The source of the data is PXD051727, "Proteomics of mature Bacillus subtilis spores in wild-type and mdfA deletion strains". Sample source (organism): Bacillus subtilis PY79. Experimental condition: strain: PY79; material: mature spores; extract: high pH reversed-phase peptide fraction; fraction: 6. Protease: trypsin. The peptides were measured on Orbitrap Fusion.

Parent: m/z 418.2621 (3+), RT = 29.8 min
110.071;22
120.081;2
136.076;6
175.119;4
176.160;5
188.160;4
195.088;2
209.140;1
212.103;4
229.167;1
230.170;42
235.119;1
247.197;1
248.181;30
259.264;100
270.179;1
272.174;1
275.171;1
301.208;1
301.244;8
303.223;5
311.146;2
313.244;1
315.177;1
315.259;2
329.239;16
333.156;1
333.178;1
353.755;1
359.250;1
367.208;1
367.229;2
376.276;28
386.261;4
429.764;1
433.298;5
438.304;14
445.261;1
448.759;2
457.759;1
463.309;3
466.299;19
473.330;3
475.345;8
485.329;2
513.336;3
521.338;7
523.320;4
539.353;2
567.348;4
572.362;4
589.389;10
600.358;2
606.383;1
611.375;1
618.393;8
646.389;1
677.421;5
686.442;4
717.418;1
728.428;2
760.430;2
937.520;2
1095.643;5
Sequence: (+229.16)-VHTPNVK(+229.16) (0.99)
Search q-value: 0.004 | Protein match: Proline--tRNA ligase (proS, O31755) | Order not fixed by the main ion series: none
Peak identities:
  110.071 imm(H)
  230.170 whole tag
  275.171 b3-H2O++
  301.244 a1
  329.239 b1
  359.250 y1-NH3
  376.276 y1
  438.304 a2
  466.299 b2
  475.345 y2
  539.353 a3
  567.348 b3
  572.362 y3-NH3
  589.389 y3
  646.389 b4-H2O
  686.442 y4
  760.430 b5-H2O